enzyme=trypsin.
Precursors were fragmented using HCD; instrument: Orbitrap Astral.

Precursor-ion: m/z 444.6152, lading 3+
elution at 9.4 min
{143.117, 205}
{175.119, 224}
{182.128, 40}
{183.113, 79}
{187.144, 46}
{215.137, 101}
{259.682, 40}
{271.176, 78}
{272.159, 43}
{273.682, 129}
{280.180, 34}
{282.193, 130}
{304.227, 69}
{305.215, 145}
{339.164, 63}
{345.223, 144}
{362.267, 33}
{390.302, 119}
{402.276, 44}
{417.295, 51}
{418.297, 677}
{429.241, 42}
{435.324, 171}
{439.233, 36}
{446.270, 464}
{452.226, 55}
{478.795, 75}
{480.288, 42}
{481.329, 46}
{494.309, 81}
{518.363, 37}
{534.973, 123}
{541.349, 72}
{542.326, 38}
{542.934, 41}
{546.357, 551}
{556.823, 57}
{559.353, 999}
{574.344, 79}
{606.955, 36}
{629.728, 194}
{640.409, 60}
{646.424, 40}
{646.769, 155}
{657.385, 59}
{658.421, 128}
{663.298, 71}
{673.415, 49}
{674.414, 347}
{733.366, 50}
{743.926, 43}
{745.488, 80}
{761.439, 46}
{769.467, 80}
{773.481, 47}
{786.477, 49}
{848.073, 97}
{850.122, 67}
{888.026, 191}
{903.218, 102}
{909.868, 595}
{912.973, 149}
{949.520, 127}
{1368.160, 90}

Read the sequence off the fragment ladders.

Precursor at m/z 444.6152 and 3+, hence neutral mass 1330.824 Da.

y series, C-terminal residue first, counted from water plus a proton (19.018):
y1 175.119: +156.101 = R
y3 345.223: +170.104 = a gap consistent with A + V, or G + L/I
y4 446.270: +101.047 = T
y5 559.353: +113.083 = L/I
y6 658.421: +99.068 = V
y7 786.477: +128.056 = Q
Last y ion to whole peptide (MH+): 545.35 = a gap consistent with L/I + Q, after taking off the terminal +304.21

b series (read from the N-terminus; start 1.007, a proton):
b1 418.297: +417.290 = L/I with the terminal +304.21
b2 546.357: +128.060 = Q
b3 674.414: +128.057 = Q
b4 773.481: +99.067 = V

Result: [+304.2071]-LQQVLT(170.104 Da)R, incomplete where a mass is shown. L is written for L/I.

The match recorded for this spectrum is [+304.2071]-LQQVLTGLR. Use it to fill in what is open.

- GL: calculated 170.106, observed 170.104
Total: 1330.826 Da calculated, 1330.824 Da from the precursor.

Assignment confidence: 99%
Assigned peaks: 559.353 [y5] | 418.297 [b1] | 546.357 [b2] | 446.270 [y4] | 674.414 [b3] | 175.119 [y1] | 305.215 [tag ion] | 345.223 [y3] | 658.421 [y6] | 390.302 [a1] | 215.137 [int LT] | 745.488 [a4] | 271.176 [y2-NH3] | 541.349 [y5-H2O] | 640.409 [y6-H2O] | 657.385 [b3-NH3] | 786.477 [y7] | 773.481 [b4] | 187.144 [int LT-CO] | 272.159 [int LTG] | 429.241 [y4-NH3] | 646.424 [a3] | 542.326 [y5-NH3] | 518.363 [a2] | 280.180 [y5++]